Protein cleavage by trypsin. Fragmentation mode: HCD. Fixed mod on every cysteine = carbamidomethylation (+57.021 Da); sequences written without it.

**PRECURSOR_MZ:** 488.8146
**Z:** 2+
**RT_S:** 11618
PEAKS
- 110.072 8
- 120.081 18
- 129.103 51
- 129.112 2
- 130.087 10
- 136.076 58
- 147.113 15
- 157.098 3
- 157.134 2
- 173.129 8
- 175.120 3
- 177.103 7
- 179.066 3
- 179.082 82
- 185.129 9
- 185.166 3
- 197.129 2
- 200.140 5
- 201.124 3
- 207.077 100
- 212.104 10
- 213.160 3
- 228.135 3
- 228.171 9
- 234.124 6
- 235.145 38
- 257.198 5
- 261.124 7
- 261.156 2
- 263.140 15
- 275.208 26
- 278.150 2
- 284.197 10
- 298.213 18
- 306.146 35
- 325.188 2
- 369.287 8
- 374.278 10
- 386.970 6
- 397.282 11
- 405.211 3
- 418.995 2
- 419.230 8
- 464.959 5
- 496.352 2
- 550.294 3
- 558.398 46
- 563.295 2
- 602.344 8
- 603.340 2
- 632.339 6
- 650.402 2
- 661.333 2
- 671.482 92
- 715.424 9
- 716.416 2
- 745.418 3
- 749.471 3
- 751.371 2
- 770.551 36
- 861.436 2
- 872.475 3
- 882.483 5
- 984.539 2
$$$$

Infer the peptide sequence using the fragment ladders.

The precursor m/z of 488.8146 at charge 2+ translates to a neutral mass of 975.615 Da.

The y ions, taken from the C-terminus, build up from water plus a proton (19.018):
y1 147.113: +128.095 = K
y2 275.208: +128.095 = K
y3 374.278: +99.070 = V
y5 558.398: +184.120 = maybe A + L/I; order not shown
y6 671.482: +113.084 = L/I
y7 770.551: +99.069 = V
End of the y ladder to MH+: 206.07 = Y with the terminal +43.01

b series, reading in from the N-terminus, initial value a proton (1.007):
b1 207.077: +206.070 = Y with the terminal +43.01
b2 306.146: +99.069 = V
b3 419.230: +113.084 = L/I

That gives (+43.01)-YVL{184.120}VKK; these steps do not settle the rest. Any L could be I.

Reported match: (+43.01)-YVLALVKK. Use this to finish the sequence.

184.120 = AL (calculated 184.121)
Whole peptide: calculated 975.612 Da, measured 975.615.

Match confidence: 0.99
Peak identities: 129.103 [y1-H2O+] | 130.087 [y1-NH3+] | 136.076 [immonium Y] | 147.113 [y1+] | 157.134 [int. LA-CO] | 179.082 [a1+] | 185.129 [int. LA] | 185.166 [int. VL-CO] | 207.077 [b1+] | 213.160 [int. VL] | 228.171 [int. VK] | 257.198 [y2-H2O+] | 275.208 [y2+] | 278.150 [a2+] | 284.197 [int. VLA] | 298.213 [int. LAL] | 306.146 [b2+] | 374.278 [y3+] | 397.282 [int. VLAL] | 419.230 [b3+] | 558.398 [y5+] | 671.482 [y6+] | 770.551 [y7+]